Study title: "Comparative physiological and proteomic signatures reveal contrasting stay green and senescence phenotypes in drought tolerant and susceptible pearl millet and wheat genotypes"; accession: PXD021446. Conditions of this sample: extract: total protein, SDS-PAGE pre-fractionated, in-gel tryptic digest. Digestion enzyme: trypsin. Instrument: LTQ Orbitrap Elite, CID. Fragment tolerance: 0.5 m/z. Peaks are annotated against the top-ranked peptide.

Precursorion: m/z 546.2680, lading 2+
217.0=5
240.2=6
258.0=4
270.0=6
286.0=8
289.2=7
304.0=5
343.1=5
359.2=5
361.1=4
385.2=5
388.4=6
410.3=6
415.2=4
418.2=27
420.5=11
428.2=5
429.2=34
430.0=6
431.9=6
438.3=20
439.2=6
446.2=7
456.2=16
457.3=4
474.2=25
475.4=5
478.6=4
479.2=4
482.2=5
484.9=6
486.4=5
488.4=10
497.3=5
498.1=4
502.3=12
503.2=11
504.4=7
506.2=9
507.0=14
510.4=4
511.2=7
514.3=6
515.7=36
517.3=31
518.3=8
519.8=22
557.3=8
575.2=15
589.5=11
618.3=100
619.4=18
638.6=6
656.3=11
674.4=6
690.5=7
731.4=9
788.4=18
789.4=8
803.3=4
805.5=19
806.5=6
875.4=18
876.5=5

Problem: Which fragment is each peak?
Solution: y2 (289.2), y3 (418.2), y4 (517.3), y5 (618.3), y6 (731.4), y7 (788.4), y8 (875.4), y8 2+ (438.3), b3 (304.0), b4 (361.1), b5 (474.2), b6 (575.2), b7 (674.4), y8-H2O 2+ (429.2), b4-H2O (343.1), b5-H2O (456.2), b6-H2O (557.3), b7-H2O (656.3), a5 (446.2), b5-H2O iso1 (457.3), b5 iso1 (475.4), y4 iso1 (518.3), y5 iso1 (619.4), y7 iso1 (789.4), y8 iso1 (876.5)

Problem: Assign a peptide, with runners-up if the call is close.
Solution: DTSGLTVENR, 99%

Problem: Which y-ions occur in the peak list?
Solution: y2, y3, y4, y5, y6, y7 and y8.

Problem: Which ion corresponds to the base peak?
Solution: Identity of m/z 618.3: y5 - the last 5 residues (TVENR), charge 1+.

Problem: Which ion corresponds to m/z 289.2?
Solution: The m/z 289.2 peak is y2, meaning the last 2 residues (NR), charge 1+.